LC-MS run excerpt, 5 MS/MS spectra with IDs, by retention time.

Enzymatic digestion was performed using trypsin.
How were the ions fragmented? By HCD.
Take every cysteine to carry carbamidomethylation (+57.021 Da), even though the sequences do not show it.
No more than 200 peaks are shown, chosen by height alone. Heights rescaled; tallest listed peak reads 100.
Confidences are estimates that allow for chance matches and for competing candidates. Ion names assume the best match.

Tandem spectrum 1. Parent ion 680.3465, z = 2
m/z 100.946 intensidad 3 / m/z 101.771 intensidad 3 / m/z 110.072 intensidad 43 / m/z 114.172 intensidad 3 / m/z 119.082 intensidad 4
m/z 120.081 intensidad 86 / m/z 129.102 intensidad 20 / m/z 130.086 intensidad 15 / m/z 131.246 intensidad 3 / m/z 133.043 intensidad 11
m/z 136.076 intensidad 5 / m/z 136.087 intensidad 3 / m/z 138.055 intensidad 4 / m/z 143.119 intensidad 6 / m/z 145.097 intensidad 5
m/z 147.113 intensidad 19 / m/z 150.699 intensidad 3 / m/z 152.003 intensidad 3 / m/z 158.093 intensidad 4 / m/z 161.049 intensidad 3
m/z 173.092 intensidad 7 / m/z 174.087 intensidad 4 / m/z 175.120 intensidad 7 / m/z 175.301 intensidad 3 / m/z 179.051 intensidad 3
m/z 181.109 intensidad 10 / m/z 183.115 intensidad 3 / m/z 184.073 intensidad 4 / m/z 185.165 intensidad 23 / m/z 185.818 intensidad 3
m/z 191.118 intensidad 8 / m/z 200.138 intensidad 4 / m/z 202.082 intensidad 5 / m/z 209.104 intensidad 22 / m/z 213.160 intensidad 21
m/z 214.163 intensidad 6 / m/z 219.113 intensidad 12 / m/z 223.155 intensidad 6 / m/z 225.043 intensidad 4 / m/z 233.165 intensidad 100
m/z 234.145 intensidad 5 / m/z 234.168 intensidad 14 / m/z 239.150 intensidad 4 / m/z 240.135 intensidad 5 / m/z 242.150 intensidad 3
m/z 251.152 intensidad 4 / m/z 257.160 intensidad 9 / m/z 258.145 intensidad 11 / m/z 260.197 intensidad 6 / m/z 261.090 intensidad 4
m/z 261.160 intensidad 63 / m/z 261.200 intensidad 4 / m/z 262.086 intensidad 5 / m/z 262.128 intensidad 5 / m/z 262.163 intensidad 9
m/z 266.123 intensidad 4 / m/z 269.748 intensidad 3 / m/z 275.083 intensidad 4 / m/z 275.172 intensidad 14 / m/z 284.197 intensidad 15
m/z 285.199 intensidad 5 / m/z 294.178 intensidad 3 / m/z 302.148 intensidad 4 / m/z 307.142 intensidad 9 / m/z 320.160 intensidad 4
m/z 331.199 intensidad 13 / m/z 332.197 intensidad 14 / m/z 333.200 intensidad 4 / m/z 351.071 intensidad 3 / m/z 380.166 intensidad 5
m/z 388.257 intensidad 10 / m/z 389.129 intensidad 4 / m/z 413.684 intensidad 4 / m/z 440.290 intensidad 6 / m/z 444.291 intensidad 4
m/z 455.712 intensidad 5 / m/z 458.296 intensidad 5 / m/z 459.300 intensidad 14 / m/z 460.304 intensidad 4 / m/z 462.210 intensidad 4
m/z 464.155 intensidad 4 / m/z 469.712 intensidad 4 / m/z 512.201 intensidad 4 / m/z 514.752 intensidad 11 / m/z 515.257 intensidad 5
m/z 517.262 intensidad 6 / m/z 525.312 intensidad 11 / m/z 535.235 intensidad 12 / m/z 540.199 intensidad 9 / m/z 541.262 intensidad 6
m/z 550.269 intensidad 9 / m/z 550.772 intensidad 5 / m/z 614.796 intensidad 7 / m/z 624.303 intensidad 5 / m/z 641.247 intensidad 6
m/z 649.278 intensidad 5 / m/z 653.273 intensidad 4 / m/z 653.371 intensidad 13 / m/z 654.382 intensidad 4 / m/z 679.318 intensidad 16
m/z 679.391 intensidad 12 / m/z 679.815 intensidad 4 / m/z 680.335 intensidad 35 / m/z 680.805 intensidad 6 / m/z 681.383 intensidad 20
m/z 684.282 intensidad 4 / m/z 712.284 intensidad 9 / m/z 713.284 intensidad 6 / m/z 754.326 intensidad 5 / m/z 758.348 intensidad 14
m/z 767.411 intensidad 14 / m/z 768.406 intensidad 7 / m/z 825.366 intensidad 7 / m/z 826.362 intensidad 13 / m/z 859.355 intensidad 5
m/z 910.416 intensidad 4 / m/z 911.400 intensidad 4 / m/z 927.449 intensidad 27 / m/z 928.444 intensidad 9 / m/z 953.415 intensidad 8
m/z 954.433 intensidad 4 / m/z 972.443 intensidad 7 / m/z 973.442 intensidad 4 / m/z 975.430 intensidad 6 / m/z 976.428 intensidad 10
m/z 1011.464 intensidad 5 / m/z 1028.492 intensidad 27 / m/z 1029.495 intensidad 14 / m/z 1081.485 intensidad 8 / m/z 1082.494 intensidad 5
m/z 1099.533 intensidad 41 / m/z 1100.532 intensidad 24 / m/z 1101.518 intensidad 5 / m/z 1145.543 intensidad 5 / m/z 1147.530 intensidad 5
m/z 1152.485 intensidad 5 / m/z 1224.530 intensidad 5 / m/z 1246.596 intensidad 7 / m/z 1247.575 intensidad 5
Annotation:
  147.113 y1 +K
  275.172 y2 +Q
  388.257 y3 +I
  525.312 y4 +H
  653.371 y6 +GA
  767.411 y7 +N
  927.449 y8 +C
  1028.492 y9 +T
  514.752 y9^2
  1099.533 y10 +A
  550.269 y10^2
  1246.596 y11 +F
  261.160 b2 +IF
  332.197 b3 +A
  972.443 b9
  129.102 y1-H2O
  130.086 y1-NH3
  257.160 y2-H2O
  258.145 y2-NH3
  910.416 y8-NH3
  455.712 y8-NH3^2
  1011.464 y9-NH3
  541.262 y10-H2O^2
  614.796 y11-H2O^2
  954.433 b9-H2O
  233.165 a2
  145.097 internal AT-CO
  173.092 internal AT
  181.109 internal AH-CO
  191.118 internal FA-CO
  209.104 internal AH
  219.113 internal FA
  223.155 internal HI-CO
  242.150 internal IQ
  251.152 internal HI
  262.086 internal TC
  266.123 internal GAH
  275.083 internal CN
  302.148 internal FAT-H2O
  320.160 internal FAT
  380.166 internal NGAH
  110.072 immonium H
  120.081 immonium F
  133.043 immonium C(cam)
  234.168 a2 iso1
  333.200 b3 iso1
  515.257 y9^2 iso1
  550.772 y10^2 iso1
  973.442 b9 iso1
  1029.495 y9 iso1
  1100.532 y10 iso1
Sequence: IFATCNGAHIQK - firm

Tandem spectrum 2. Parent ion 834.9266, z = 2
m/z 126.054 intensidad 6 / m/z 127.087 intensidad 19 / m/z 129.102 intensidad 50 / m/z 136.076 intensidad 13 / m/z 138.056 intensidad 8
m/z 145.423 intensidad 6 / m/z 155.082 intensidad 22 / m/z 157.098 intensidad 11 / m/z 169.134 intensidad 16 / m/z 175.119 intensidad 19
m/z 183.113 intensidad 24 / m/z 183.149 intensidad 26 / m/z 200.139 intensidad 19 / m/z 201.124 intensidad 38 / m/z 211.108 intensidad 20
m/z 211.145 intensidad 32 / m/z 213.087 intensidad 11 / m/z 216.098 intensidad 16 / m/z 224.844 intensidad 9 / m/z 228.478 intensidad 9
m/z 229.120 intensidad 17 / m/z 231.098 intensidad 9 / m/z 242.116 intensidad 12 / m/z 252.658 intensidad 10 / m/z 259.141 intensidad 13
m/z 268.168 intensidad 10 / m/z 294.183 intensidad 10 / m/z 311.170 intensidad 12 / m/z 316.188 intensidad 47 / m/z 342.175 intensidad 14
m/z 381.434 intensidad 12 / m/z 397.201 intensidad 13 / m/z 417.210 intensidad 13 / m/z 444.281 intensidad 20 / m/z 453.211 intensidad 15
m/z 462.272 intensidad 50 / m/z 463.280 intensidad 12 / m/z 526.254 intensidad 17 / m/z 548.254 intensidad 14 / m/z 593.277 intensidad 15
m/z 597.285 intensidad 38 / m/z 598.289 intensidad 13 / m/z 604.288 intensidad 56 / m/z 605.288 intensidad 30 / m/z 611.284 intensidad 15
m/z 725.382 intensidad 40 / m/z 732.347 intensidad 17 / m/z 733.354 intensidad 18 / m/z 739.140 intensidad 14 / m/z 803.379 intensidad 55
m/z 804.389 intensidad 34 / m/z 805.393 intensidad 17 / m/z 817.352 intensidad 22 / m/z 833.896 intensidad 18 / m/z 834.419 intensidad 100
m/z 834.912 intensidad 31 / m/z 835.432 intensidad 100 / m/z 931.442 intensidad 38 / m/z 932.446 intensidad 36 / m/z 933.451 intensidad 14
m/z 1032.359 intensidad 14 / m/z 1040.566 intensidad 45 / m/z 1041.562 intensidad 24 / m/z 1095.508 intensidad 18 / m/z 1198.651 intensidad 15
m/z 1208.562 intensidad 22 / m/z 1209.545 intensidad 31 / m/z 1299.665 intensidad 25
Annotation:
  316.188 y3 +PIS
  444.281 y4 +K
  1040.566 y10
  1198.651 y12 +GT
  1299.665 y13 +T
  155.082 b2 +GP
  242.116 b3 +S
  201.124 y2-H2O
  453.211 b5-H2O
  611.284 b7-H2O
  1208.562 b13-NH3
  127.087 a2
  268.168 internal PVA
  526.254 internal PVAEE
  1041.562 y10 iso1
Sequence: GPSQTGTPVAEEAKPIS - good

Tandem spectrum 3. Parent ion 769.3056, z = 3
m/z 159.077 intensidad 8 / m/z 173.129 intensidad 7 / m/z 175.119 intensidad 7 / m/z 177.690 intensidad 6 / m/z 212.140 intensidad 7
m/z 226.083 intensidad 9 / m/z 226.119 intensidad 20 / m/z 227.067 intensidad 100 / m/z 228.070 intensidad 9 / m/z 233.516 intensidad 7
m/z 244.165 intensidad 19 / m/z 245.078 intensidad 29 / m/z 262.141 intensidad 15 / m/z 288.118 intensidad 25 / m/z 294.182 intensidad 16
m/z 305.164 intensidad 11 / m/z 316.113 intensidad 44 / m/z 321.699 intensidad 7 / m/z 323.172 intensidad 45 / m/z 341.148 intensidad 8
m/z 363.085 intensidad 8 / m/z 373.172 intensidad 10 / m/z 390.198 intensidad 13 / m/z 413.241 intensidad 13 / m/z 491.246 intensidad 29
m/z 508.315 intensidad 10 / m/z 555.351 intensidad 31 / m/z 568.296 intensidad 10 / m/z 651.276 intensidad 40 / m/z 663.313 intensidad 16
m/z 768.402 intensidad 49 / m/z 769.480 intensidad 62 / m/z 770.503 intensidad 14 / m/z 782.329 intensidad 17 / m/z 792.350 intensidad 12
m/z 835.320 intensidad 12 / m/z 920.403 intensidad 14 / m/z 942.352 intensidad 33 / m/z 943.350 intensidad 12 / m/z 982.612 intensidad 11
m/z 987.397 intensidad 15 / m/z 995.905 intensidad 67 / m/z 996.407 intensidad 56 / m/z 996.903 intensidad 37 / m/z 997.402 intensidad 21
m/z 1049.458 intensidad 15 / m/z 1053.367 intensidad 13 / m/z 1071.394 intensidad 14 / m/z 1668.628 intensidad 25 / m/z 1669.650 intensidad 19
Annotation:
  262.141 y2 +DK
  390.198 y3 +Q
  491.246 y4 +T
  651.276 y5 +C
  782.329 y6 +M
  942.352 y7 +C
  1071.394 y8 +E
  1668.628 y13
  995.905 y16^2 +PPQ
  245.078 b2 +(+42.01)-SD
  316.113 b3 +A
  373.172 y3-NH3
  1053.367 y8-H2O
  987.397 y16-NH3^2
  227.067 b2-H2O
  288.118 a3
  226.119 internal PQ
  323.172 internal PPQ
  341.148 internal PEN
  663.313 internal PPQPEN
  228.070 b2-H2O iso1
  943.350 y7 iso1
  996.407 y16^2 iso1
  996.903 y16^2 iso2
  997.402 y16^2 iso3
Sequence: (+42.01)-SDAPPQPENEQECMCTQDK - firm

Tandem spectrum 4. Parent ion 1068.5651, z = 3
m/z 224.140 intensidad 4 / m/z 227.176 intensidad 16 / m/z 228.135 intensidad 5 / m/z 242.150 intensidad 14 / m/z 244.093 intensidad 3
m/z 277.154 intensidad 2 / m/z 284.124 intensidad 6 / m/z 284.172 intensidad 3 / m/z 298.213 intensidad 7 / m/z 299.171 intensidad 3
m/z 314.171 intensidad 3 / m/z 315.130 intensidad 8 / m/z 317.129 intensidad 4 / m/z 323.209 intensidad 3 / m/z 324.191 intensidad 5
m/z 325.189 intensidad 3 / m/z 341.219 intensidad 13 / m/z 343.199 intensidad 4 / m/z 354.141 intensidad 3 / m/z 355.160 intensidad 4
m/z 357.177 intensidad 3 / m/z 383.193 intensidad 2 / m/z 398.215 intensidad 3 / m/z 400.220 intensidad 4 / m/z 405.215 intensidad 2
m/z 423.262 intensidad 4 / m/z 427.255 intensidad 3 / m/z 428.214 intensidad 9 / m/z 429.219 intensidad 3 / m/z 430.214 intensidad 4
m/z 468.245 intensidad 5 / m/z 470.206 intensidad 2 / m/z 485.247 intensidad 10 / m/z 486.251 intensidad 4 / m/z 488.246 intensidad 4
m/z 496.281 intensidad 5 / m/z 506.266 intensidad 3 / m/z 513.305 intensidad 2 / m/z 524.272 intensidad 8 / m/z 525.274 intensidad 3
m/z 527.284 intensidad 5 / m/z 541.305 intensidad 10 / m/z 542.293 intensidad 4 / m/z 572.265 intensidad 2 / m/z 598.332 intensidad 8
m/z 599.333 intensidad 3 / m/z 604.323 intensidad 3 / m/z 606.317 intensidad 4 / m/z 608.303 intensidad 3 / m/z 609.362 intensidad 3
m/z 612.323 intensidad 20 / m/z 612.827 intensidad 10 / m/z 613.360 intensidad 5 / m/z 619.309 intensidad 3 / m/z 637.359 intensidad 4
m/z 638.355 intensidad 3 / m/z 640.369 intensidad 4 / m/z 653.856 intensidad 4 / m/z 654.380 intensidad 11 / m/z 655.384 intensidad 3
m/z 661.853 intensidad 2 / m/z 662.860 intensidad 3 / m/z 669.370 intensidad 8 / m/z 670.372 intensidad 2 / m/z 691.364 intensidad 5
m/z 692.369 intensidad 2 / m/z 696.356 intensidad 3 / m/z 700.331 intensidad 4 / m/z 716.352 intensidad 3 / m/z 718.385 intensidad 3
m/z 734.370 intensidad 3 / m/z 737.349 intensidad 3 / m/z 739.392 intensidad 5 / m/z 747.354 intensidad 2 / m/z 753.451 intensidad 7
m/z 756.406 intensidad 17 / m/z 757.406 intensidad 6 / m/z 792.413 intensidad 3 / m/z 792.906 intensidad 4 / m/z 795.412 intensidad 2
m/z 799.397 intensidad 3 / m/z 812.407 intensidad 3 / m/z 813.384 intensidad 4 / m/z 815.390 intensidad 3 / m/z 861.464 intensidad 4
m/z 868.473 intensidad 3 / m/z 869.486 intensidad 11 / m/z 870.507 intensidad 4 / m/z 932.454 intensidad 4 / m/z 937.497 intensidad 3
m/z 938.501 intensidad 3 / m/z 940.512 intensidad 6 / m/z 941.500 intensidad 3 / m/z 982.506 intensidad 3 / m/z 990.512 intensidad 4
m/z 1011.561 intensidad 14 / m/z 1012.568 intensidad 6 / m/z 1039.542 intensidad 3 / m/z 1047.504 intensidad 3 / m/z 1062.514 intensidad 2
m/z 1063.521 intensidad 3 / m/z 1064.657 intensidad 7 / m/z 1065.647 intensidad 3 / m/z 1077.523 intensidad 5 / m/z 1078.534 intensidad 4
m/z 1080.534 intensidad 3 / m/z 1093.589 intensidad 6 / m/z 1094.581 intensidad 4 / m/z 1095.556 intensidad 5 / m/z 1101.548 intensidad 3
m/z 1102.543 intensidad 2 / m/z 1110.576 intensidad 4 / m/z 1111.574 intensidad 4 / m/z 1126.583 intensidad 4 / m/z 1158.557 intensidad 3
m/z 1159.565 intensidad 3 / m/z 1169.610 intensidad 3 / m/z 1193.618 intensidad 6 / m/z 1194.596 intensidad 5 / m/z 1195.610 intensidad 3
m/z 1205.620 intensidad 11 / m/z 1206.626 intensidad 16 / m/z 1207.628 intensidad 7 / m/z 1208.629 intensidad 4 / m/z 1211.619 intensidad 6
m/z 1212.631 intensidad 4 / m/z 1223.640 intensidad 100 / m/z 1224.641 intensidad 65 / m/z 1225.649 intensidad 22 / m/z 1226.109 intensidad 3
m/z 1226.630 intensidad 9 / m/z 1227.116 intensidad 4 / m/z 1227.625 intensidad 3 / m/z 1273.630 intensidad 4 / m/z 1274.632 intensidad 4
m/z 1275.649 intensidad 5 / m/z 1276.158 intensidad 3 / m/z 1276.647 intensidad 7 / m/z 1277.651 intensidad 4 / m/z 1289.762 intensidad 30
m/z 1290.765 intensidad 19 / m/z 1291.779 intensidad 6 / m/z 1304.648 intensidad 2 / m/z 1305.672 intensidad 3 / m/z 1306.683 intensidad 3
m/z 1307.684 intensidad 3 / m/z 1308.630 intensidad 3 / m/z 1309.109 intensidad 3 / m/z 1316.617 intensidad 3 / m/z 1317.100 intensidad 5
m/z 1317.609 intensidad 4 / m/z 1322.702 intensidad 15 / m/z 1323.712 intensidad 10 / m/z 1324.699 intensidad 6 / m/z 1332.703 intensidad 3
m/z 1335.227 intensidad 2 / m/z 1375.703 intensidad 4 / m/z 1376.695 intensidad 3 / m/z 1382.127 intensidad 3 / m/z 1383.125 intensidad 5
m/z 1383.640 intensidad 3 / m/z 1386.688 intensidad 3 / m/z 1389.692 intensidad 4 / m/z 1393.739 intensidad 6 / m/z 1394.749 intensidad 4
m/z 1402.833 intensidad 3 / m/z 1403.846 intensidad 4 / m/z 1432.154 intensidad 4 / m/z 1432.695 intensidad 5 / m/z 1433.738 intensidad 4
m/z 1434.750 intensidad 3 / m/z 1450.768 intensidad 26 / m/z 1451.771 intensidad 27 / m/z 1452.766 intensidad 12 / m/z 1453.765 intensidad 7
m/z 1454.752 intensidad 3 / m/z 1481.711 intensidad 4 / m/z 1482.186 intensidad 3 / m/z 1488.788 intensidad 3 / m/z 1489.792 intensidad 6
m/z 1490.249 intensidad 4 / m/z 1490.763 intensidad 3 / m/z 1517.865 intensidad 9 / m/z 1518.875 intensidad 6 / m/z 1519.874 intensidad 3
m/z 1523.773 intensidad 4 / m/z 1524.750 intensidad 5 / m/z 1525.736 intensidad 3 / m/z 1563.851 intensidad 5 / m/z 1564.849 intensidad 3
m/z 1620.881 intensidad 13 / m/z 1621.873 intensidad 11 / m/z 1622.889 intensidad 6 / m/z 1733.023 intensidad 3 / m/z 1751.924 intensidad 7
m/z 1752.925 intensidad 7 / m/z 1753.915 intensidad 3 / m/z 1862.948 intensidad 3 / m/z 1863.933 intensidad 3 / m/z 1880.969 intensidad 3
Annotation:
  284.172 y2 +HK
  398.215 y3 +N
  485.247 y4 +S
  598.332 y5 +L
  669.370 y6 +A
  756.406 y7 +S
  869.486 y8 +L
  940.512 y9 +A
  1011.561 y10 +A
  1126.583 y11 +D
  1223.640 y12 +P
  612.323 y12^2
  1322.702 y13 +V
  661.853 y13^2
  1393.739 y14 +A
  1450.768 y15 +G
  1563.851 y16 +I
  1620.881 y17 +G
  1751.924 y18 +M
  1111.574 y23^2
  1226.109 y25^2 +DN
  1275.649 y26^2 +V
  227.176 b2 +II
  298.213 b3 +A
  427.255 b4 +E
  541.305 b5 +N
  654.380 b6 +L
  753.451 b7 +V
  868.473 b8 +D
  982.506 b9 +N
  1039.542 b10 +G
  1110.576 b11 +A
  1211.619 b12 +T
  1324.699 b13 +L
  1205.620 y12-H2O
  1206.626 y12-NH3
  1305.672 y13-NH3
  1433.738 y15-NH3
  1862.948 y19-NH3
  524.272 b5-NH3
  637.359 b6-NH3
  1193.618 b12-H2O
  1194.596 b12-NH3
  1306.683 b13-H2O
  513.305 a5
  228.135 internal NL
  242.150 internal LQ
  244.093 internal EN
  284.124 internal PDA
  299.171 internal GIGA
  314.171 internal IAE
  315.130 internal AEN
  317.129 internal QMG
  325.189 internal GAVP
  341.219 internal IGAV
  343.199 internal TLQ
  355.160 internal PDAA
  357.177 internal ENL
  383.193 internal AVPD
  428.214 internal IAEN
  430.214 internal LQMG
  468.245 internal PDAAL
  429.219 internal IAEN iso1
  486.251 y4 iso1
  525.274 b5-NH3 iso1
  599.333 y5 iso1
  612.827 y12^2 iso1
  655.384 b6 iso1
  670.372 y6 iso1
  757.406 y7 iso1
  1012.568 y10 iso1
  1207.628 y12-NH3 iso1
  1208.629 y12-NH3 iso2
  1212.631 b12 iso1
  1224.641 y12 iso1
  1225.649 y12 iso2
  1276.158 y26^2 iso1
  1307.684 b13-H2O iso1
  1323.712 y13 iso1
  1394.749 y14 iso1
  1434.750 y15-NH3 iso1
  1451.771 y15 iso1
  1452.766 y15 iso2
  1453.765 y15 iso3
  1564.849 y16 iso1
  1621.873 y17 iso1
  1622.889 y17 iso2
  1752.925 y18 iso1
  1753.915 y18 iso2
Sequence: IIAENLVDNGATLQMGIGAVPDAALSALSNHK - firm

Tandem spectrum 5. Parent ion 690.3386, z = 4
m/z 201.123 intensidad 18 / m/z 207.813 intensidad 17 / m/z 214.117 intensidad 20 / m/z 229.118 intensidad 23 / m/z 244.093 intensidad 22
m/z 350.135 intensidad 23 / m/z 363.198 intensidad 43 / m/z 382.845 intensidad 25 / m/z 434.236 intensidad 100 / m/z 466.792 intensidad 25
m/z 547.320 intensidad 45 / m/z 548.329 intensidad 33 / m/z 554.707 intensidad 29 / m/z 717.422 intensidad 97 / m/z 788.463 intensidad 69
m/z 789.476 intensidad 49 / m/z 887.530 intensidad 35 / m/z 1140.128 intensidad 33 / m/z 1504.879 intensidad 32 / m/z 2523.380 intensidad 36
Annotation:
  363.198 y3 +STR
  434.236 y4 +A
  547.320 y5 +L
  717.422 y7 +GL
  788.463 y8 +A
  887.530 y9 +V
  350.135 b3 +GEY
  201.123 internal DI-CO
  229.118 internal DI
Sequence: GEYCMFNDDIQGTAAVVVAGLLASTR - good